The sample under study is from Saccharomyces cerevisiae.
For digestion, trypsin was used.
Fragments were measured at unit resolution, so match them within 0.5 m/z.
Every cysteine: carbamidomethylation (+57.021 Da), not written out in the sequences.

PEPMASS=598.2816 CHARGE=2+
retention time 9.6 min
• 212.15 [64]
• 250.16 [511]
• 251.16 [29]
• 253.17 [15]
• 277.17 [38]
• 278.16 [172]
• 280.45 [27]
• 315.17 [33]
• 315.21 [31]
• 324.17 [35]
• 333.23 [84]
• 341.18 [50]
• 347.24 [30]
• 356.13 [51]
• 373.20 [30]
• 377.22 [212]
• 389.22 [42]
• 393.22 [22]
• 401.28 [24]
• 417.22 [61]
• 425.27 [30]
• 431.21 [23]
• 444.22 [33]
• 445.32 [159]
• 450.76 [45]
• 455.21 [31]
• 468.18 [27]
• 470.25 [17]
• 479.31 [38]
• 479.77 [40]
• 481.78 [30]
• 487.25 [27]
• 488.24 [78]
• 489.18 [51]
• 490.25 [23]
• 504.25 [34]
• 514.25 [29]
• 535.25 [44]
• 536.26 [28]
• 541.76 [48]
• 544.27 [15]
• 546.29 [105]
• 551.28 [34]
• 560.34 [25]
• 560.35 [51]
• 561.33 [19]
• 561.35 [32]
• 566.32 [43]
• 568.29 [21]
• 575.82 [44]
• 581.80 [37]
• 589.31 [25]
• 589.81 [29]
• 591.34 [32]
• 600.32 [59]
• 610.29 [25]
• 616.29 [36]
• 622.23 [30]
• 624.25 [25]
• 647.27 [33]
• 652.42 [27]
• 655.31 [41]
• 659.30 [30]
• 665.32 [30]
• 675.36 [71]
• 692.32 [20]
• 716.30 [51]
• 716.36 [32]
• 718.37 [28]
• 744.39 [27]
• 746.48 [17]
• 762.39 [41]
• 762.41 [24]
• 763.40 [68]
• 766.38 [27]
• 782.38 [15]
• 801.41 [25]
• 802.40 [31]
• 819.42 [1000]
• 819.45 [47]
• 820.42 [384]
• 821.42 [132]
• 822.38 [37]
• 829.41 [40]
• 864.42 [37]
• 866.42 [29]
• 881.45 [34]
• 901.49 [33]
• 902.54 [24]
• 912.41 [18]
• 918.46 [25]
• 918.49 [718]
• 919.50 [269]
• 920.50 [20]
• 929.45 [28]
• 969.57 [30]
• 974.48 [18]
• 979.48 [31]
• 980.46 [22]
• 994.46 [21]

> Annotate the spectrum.
a2 250.16, b2 278.16, y3-NH3 315.17, b3 377.22, b4-NH3 417.22, y4 445.32, b5-NH3 504.25, y5 560.35, y5 13C 561.33, y6 675.36, y7-H2O 744.39, y7 762.39, y8-H2O 801.41, y8-NH3 802.40, y8 819.42, b8 864.42, y9-NH3 901.49, y9-NH3 13C 902.54, y9 918.49, y9 13C 919.50, b9-H2O 974.48

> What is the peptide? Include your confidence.
NYVGSDDLQGK [near certain]

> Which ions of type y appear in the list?
y4, y5, y6, y7, y8 and y9.

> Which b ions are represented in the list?
b2, b3 and b8.

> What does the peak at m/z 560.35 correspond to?
At m/z 560.35: y5, corresponding to the last 5 residues (DLQGK), charge 1+.

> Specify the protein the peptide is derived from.
Hydroxymethylglutaryl-CoA synthase (ERG13, P54839), residues 386 to 396.